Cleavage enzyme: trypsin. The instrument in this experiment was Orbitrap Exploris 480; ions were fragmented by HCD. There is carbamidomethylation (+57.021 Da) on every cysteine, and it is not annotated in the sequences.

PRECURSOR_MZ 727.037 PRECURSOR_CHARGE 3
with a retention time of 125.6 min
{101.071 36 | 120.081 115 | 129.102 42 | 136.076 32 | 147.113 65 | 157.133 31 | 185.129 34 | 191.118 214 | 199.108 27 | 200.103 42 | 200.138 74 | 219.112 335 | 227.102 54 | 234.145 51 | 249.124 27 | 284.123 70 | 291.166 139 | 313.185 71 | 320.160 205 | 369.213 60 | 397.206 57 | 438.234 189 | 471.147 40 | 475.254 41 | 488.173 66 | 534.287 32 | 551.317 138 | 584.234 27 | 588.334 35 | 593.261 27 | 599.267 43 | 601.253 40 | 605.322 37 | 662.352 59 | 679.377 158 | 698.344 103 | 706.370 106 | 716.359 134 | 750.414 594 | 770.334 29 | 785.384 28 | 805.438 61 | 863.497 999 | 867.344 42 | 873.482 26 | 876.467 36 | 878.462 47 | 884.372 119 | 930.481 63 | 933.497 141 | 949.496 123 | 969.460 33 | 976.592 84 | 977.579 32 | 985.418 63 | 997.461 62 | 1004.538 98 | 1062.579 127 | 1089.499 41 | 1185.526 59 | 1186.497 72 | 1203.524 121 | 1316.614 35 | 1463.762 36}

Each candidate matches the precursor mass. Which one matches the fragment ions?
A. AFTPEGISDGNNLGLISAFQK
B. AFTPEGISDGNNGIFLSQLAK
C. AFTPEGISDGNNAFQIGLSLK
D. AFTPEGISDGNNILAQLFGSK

Choose D, AFTPEGISDGNNILAQLFGSK. Matching b and y ions: 11 for A, 9 for B, 9 for C and 16 for D.

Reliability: secure, 99%
Fragment assignments:
ion	m/z
y1 +K	147.113
y2 +S	234.145
y3 +G	291.166
y4 +F	438.234
y5 +L	551.317
y6 +Q	679.377
y7 +A	750.414
y8 +L	863.497
y9 +I	976.592
y14	1463.762
y18²⁺	930.481
b2 +AF	219.112
b3 +T	320.160
b7	716.359
b12	1203.524
b13 +I	1316.614
y1-H2O	129.102
y5-NH3	534.287
y6-NH3	662.352
b7-H2O	698.344
b8-H2O	785.384
b12-H2O	1185.526
b12-NH3	1186.497
a2	191.118
int LA-CO	157.133
int LA	185.129
int TP	199.108
int AQ	200.103
int PE	227.102
int FT	249.124
int PEG	284.123
int LAQ	313.185
int PEGI	397.206
int PEGISD	599.267
Q immonium	101.071
F immonium	120.081
Likely also present: LPPDLDAGVALLAGAVTATQASK, 3+, precursor 727.07. Ions: y6 605.322, y7 706.370, y8 805.438, b9 878.462, y10 933.497, b10 949.496, y11 1004.538, b11 1062.579